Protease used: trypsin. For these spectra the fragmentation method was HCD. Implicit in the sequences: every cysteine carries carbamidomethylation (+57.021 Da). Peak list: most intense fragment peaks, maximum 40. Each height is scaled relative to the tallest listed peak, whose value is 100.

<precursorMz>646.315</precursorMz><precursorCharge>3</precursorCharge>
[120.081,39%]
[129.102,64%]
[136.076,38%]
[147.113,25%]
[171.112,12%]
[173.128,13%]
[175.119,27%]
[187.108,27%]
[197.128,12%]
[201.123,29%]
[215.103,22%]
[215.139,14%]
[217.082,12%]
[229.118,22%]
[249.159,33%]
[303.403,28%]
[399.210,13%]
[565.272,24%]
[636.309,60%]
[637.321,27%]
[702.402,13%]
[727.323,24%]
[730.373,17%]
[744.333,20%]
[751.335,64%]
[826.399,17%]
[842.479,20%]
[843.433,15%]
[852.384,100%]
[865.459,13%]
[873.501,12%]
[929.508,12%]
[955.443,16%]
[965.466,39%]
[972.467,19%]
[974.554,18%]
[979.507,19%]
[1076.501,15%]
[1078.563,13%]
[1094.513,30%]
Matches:
  QGSKEDVVELTDANFER (strong)
PTMs: none | Elemental formula: C81H129N23O32 | Theoretical neutral mass: 1935.9174 Da | Explained intensity: 59% | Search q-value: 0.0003 | Neutral mass: 1935.923 Da | Stretches of unproven order: Q1-V8, N14-E16
Ion assignments: 120.081 = Imm-F | 175.119 = y1 | 187.108 = internal DV-CO | 197.128 = internal LT-H2O | 201.123 = internal VE-CO | 215.103 = internal DV | 215.139 = internal LT | 217.082 = internal TD | 229.118 = internal VE | 565.272 = y4 | 636.309 = y5 | 727.323 = b7-NH3 | 751.335 = y6 | 826.399 = b8-NH3 | 852.384 = y7 | 955.443 = b9-NH3 | 965.466 = y8 | 972.467 = b9 | 1076.501 = y9-H2O | 1094.513 = y9